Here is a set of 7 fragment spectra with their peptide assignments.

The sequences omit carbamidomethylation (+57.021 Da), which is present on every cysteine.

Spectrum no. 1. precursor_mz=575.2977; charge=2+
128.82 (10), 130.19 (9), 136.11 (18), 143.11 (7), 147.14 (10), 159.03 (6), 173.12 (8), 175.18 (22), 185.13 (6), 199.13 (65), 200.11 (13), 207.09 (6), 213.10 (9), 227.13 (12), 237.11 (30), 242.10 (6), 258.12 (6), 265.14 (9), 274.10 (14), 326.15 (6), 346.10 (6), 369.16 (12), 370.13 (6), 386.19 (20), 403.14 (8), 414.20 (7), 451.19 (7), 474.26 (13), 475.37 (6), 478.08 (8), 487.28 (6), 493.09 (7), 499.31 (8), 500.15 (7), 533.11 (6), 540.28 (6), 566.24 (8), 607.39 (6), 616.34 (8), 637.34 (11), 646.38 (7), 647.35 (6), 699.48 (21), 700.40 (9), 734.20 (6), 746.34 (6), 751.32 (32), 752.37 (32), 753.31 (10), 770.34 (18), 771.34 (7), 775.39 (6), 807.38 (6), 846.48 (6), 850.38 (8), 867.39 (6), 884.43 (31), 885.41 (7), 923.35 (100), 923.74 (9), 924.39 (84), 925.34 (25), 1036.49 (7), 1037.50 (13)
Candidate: LIGDNYAEVR (confidence 0.99)
Assignments:
128.82 10 n/a
130.19 9 n/a
136.11 18 imm(Y)
143.11 7 n/a
147.14 10 n/a
159.03 6 n/a
173.12 8 n/a
175.18 22 y1
185.13 6 n/a
199.13 65 a2
200.11 13 n/a
207.09 6 n/a
213.10 9 n/a
227.13 12 b2
237.11 30 n/a
242.10 6 n/a
258.12 6 n/a
265.14 9 n/a
274.10 14 y2
326.15 6 n/a
346.10 6 n/a
369.16 12 n/a
370.13 6 n/a
386.19 20 y3-NH3
403.14 8 y3
414.20 7 n/a
451.19 7 n/a
474.26 13 y4
475.37 6 n/a
478.08 8 n/a
487.28 6 n/a
493.09 7 n/a
499.31 8 n/a
500.15 7 n/a
533.11 6 n/a
540.28 6 n/a
566.24 8 parent-H2O 2+
607.39 6 n/a
616.34 8 n/a
637.34 11 y5
646.38 7 n/a
647.35 6 n/a
699.48 21 n/a
700.40 9 n/a
734.20 6 n/a
746.34 6 n/a
751.32 32 y6
752.37 32 n/a
753.31 10 n/a
770.34 18 n/a
771.34 7 n/a
775.39 6 n/a
807.38 6 n/a
846.48 6 n/a
850.38 8 n/a
867.39 6 n/a
884.43 31 n/a
885.41 7 n/a
923.35 100 y8
923.74 9 n/a
924.39 84 n/a
925.34 25 n/a
1036.49 7 y9
1037.50 13 n/a

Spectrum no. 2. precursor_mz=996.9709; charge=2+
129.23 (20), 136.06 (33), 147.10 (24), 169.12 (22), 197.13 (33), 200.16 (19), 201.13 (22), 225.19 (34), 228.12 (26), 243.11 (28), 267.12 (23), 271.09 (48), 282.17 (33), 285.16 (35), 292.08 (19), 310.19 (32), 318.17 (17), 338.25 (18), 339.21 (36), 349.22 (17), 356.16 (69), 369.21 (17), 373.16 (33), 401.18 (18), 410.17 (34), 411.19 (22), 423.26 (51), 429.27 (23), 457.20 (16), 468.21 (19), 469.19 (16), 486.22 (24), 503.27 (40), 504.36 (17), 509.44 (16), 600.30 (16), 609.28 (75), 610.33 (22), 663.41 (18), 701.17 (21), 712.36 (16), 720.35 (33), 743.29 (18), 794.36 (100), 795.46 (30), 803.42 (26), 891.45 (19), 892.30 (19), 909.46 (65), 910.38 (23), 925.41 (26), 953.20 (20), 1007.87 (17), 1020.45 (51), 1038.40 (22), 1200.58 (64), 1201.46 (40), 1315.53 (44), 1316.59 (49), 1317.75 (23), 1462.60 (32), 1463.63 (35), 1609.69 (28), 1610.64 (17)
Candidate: GVGGIFFDYQDGQGELYK (confidence 0.99)
Assignments:
129.23 20 n/a
136.06 33 imm(Y)
147.10 24 y1
169.12 22 n/a
197.13 33 n/a
200.16 19 n/a
201.13 22 n/a
225.19 34 n/a
228.12 26 n/a
243.11 28 a4
267.12 23 n/a
271.09 48 b4
282.17 33 n/a
285.16 35 n/a
292.08 19 y2-H2O
310.19 32 y2
318.17 17 n/a
338.25 18 n/a
339.21 36 n/a
349.22 17 n/a
356.16 69 a5
369.21 17 n/a
373.16 33 n/a
401.18 18 n/a
410.17 34 n/a
411.19 22 n/a
423.26 51 y3
429.27 23 n/a
457.20 16 n/a
468.21 19 n/a
469.19 16 n/a
486.22 24 n/a
503.27 40 a6
504.36 17 n/a
509.44 16 n/a
600.30 16 n/a
609.28 75 y5
610.33 22 y5 M+1
663.41 18 n/a
701.17 21 n/a
712.36 16 n/a
720.35 33 y6-NH3
743.29 18 n/a
794.36 100 y7
795.46 30 y7 M+1
803.42 26 n/a
891.45 19 y8-H2O
892.30 19 y8-NH3
909.46 65 y8
910.38 23 y8 M+1
925.41 26 n/a
953.20 20 n/a
1007.87 17 n/a
1020.45 51 y9-NH3
1038.40 22 n/a
1200.58 64 y10
1201.46 40 y10 M+1
1315.53 44 y11
1316.59 49 n/a
1317.75 23 n/a
1462.60 32 y12
1463.63 35 y12 M+1
1609.69 28 y13
1610.64 17 y13 M+1

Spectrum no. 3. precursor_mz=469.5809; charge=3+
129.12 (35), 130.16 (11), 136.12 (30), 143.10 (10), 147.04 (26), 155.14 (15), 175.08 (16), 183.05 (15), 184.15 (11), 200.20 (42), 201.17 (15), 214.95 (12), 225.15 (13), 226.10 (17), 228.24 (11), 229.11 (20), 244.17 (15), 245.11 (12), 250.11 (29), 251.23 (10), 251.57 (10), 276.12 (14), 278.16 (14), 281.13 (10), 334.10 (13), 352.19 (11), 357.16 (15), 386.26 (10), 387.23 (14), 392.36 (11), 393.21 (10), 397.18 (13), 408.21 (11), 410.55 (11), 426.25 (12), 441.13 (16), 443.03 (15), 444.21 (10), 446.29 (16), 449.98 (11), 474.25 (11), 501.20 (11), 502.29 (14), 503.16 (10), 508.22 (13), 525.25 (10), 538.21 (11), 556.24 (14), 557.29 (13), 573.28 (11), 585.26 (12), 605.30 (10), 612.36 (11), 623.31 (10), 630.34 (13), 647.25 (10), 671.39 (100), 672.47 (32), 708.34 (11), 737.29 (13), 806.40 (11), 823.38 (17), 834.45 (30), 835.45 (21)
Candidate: IDTDKYPQLASR (confidence 0.99)
Assignments:
129.12 35 n/a
130.16 11 n/a
136.12 30 imm(Y)
143.10 10 n/a
147.04 26 n/a
155.14 15 n/a
175.08 16 y1
183.05 15 n/a
184.15 11 n/a
200.20 42 n/a
201.17 15 n/a
214.95 12 n/a
225.15 13 n/a
226.10 17 n/a
228.24 11 n/a
229.11 20 b2
244.17 15 y2-H2O
245.11 12 n/a
250.11 29 n/a
251.23 10 n/a
251.57 10 n/a
276.12 14 n/a
278.16 14 n/a
281.13 10 n/a
334.10 13 n/a
352.19 11 n/a
357.16 15 n/a
386.26 10 n/a
387.23 14 n/a
392.36 11 n/a
393.21 10 n/a
397.18 13 n/a
408.21 11 n/a
410.55 11 n/a
426.25 12 n/a
441.13 16 n/a
443.03 15 n/a
444.21 10 n/a
446.29 16 y4
449.98 11 n/a
474.25 11 n/a
501.20 11 n/a
502.29 14 n/a
503.16 10 n/a
508.22 13 n/a
525.25 10 n/a
538.21 11 n/a
556.24 14 b5-NH3 or y5-H2O
557.29 13 n/a
573.28 11 b5 or b10 2+
585.26 12 n/a
605.30 10 n/a
612.36 11 n/a
623.31 10 n/a
630.34 13 n/a
647.25 10 y11 2+
671.39 100 y6
672.47 32 y6 M+1
708.34 11 n/a
737.29 13 n/a
806.40 11 n/a
823.38 17 n/a
834.45 30 y7
835.45 21 y7 M+1

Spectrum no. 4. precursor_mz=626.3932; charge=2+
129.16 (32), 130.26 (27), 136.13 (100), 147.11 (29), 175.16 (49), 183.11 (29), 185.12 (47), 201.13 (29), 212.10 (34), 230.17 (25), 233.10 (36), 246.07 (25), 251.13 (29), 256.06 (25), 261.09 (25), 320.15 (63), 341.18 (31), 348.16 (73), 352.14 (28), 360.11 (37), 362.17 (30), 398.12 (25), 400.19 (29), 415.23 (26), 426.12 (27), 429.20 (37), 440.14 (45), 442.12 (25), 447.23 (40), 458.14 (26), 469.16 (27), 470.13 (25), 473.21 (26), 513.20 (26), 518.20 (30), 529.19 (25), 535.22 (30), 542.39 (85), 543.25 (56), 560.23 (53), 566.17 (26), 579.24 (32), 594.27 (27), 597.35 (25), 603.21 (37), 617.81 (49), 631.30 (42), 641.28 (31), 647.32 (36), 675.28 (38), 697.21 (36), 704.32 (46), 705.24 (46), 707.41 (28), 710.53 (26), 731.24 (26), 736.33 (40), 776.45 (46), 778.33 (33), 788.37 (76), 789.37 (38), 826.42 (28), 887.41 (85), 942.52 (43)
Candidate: KQLQVIPNLAK (confidence 0.95)
Assignments:
129.16 32 y1-H2O
130.26 27 n/a
136.13 100 n/a
147.11 29 y1
175.16 49 n/a
183.11 29 n/a
185.12 47 n/a
201.13 29 y2-NH3
212.10 34 n/a
230.17 25 n/a
233.10 36 n/a
246.07 25 n/a
251.13 29 n/a
256.06 25 n/a
261.09 25 n/a
320.15 63 n/a
341.18 31 n/a
348.16 73 n/a
352.14 28 b3-H2O
360.11 37 n/a
362.17 30 n/a
398.12 25 n/a
400.19 29 n/a
415.23 26 n/a
426.12 27 n/a
429.20 37 n/a
440.14 45 n/a
442.12 25 y8 2+
447.23 40 n/a
458.14 26 n/a
469.16 27 n/a
470.13 25 n/a
473.21 26 n/a
513.20 26 n/a
518.20 30 n/a
529.19 25 n/a
535.22 30 n/a
542.39 85 y5
543.25 56 n/a
560.23 53 n/a
566.17 26 n/a
579.24 32 n/a
594.27 27 n/a
597.35 25 b5
603.21 37 n/a
617.81 49 parent-H2O 2+
631.30 42 n/a
641.28 31 n/a
647.32 36 n/a
675.28 38 n/a
697.21 36 n/a
704.32 46 n/a
705.24 46 n/a
707.41 28 n/a
710.53 26 b6
731.24 26 n/a
736.33 40 n/a
776.45 46 n/a
778.33 33 n/a
788.37 76 n/a
789.37 38 n/a
826.42 28 n/a
887.41 85 n/a
942.52 43 n/a

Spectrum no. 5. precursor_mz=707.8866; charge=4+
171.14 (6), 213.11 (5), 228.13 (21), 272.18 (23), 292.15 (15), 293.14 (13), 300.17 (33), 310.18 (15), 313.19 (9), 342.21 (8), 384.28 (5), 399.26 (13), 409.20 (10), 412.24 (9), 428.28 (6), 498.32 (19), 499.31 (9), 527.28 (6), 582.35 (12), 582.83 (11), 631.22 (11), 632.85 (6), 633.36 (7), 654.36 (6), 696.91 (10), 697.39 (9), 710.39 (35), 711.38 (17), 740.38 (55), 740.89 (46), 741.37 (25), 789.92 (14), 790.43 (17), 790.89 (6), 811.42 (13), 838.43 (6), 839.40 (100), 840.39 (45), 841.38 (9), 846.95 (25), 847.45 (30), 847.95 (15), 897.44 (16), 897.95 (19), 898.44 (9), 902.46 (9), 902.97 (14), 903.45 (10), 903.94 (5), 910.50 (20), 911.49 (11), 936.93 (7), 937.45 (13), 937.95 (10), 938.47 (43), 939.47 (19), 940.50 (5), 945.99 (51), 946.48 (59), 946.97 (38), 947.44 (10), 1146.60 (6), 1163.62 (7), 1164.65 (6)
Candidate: RDILPDEVPTNVSQTPVLSLPERPR (confidence 0.99)
Assignments:
171.14 6 n/a
213.11 5 n/a
228.13 21 n/a
272.18 23 y2 or b2
292.15 15 n/a
293.14 13 n/a
300.17 33 n/a
310.18 15 n/a
313.19 9 n/a
342.21 8 n/a
384.28 5 y6 2+
399.26 13 n/a
409.20 10 n/a
412.24 9 n/a
428.28 6 y3
498.32 19 b4
499.31 9 n/a
527.28 6 y14 3+
582.35 12 y10 2+
582.83 11 n/a
631.22 11 y17 3+
632.85 6 n/a
633.36 7 y11 2+
654.36 6 y5
696.91 10 y12 2+
697.39 9 n/a
710.39 35 b6
711.38 17 b6 M+1
740.38 55 y13 2+
740.89 46 n/a
741.37 25 n/a
789.92 14 n/a
790.43 17 y14 2+
790.89 6 n/a
811.42 13 a7
838.43 6 n/a
839.40 100 b7
840.39 45 b7 M+1
841.38 9 n/a
846.95 25 y15 2+
847.45 30 n/a
847.95 15 n/a
897.44 16 n/a
897.95 19 y16 2+
898.44 9 n/a
902.46 9 n/a
902.97 14 n/a
903.45 10 n/a
903.94 5 n/a
910.50 20 a8
911.49 11 n/a
936.93 7 y17-H2O 2+
937.45 13 n/a
937.95 10 n/a
938.47 43 b8
939.47 19 b8 M+1
940.50 5 n/a
945.99 51 n/a
946.48 59 y17 2+
946.97 38 n/a
947.44 10 n/a
1146.60 6 y10-NH3
1163.62 7 y10
1164.65 6 y10 M+1

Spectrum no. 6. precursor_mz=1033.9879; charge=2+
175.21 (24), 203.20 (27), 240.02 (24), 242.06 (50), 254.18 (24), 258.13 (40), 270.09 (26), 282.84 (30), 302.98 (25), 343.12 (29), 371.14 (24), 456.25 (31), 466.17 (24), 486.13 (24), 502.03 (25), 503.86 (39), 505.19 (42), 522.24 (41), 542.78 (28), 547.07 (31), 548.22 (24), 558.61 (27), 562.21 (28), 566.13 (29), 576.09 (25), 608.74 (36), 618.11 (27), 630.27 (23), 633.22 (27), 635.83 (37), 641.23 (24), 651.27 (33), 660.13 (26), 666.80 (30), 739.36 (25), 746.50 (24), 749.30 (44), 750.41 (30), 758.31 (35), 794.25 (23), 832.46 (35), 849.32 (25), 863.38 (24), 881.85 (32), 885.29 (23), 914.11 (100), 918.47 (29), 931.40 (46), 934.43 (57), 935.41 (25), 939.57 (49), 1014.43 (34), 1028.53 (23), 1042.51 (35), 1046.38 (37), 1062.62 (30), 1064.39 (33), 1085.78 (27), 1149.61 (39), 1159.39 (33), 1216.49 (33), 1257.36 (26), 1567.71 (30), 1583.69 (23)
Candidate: EGALLCCNSQGQVQEVFK (confidence 0.90)
Assignments:
175.21 24 n/a
203.20 27 n/a
240.02 24 b3-H2O
242.06 50 n/a
254.18 24 n/a
258.13 40 b3
270.09 26 n/a
282.84 30 n/a
302.98 25 n/a
343.12 29 a4
371.14 24 b4
456.25 31 a5
466.17 24 b5-H2O
486.13 24 n/a
502.03 25 n/a
503.86 39 n/a
505.19 42 n/a
522.24 41 y4
542.78 28 n/a
547.07 31 n/a
548.22 24 n/a
558.61 27 n/a
562.21 28 n/a
566.13 29 n/a
576.09 25 n/a
608.74 36 n/a
618.11 27 n/a
630.27 23 n/a
633.22 27 y5-NH3
635.83 37 n/a
641.23 24 n/a
651.27 33 n/a
660.13 26 n/a
666.80 30 n/a
739.36 25 n/a
746.50 24 n/a
749.30 44 y6
750.41 30 n/a
758.31 35 n/a
794.25 23 n/a
832.46 35 n/a
849.32 25 y14 2+
863.38 24 n/a
881.85 32 n/a
885.29 23 n/a
914.11 100 n/a
918.47 29 b8
931.40 46 n/a
934.43 57 y8
935.41 25 y8 M+1
939.57 49 n/a
1014.43 34 n/a
1028.53 23 n/a
1042.51 35 n/a
1046.38 37 n/a
1062.62 30 y9
1064.39 33 n/a
1085.78 27 n/a
1149.61 39 y10
1159.39 33 n/a
1216.49 33 n/a
1257.36 26 n/a
1567.71 30 n/a
1583.69 23 y13

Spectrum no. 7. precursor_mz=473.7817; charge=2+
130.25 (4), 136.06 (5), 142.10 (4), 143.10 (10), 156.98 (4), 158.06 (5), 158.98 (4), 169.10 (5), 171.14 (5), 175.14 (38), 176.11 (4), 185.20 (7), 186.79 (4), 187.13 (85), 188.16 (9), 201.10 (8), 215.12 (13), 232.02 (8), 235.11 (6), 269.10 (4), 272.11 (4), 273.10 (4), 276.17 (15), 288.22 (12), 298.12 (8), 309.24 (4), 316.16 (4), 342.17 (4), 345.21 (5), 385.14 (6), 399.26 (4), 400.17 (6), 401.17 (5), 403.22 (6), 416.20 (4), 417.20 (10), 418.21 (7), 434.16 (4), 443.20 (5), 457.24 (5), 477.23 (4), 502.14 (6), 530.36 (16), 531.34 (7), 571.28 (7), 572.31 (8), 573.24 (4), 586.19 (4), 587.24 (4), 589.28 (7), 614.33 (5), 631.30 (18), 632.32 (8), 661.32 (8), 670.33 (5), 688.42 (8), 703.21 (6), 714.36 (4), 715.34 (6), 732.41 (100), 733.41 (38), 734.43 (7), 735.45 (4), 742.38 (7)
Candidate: TITTLLER (confidence 0.99)
Assignments:
130.25 4 n/a
136.06 5 n/a
142.10 4 n/a
143.10 10 n/a
156.98 4 n/a
158.06 5 y1-NH3
158.98 4 n/a
169.10 5 n/a
171.14 5 n/a
175.14 38 y1
176.11 4 n/a
185.20 7 n/a
186.79 4 n/a
187.13 85 a2
188.16 9 n/a
201.10 8 n/a
215.12 13 b2
232.02 8 n/a
235.11 6 n/a
269.10 4 n/a
272.11 4 n/a
273.10 4 n/a
276.17 15 n/a
288.22 12 a3
298.12 8 b3-H2O
309.24 4 n/a
316.16 4 b3
342.17 4 n/a
345.21 5 n/a
385.14 6 n/a
399.26 4 n/a
400.17 6 n/a
401.17 5 n/a
403.22 6 n/a
416.20 4 n/a
417.20 10 y3 or b4
418.21 7 n/a
434.16 4 n/a
443.20 5 n/a
457.24 5 n/a
477.23 4 n/a
502.14 6 n/a
530.36 16 y4
531.34 7 y4 M+1
571.28 7 n/a
572.31 8 n/a
573.24 4 n/a
586.19 4 n/a
587.24 4 n/a
589.28 7 n/a
614.33 5 y5-NH3
631.30 18 y5
632.32 8 y5 M+1
661.32 8 n/a
670.33 5 n/a
688.42 8 n/a
703.21 6 n/a
714.36 4 y6-H2O
715.34 6 y6-NH3
732.41 100 y6
733.41 38 y6 M+1
734.43 7 n/a
735.45 4 n/a
742.38 7 n/a

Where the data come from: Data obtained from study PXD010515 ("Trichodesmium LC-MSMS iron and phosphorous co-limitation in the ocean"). Source species: Trichodesmium erythraeum IMS101. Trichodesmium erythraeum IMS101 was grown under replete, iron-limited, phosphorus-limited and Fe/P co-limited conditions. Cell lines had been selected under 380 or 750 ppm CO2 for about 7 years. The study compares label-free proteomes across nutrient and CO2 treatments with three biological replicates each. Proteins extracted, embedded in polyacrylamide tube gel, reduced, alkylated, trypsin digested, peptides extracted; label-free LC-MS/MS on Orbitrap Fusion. Recorded for this sample: strain: IMS101. Proteins were subjected to digestion with trypsin. The measurements were made on Orbitrap Fusion. Fragment m/z values are accurate only to about 0.5.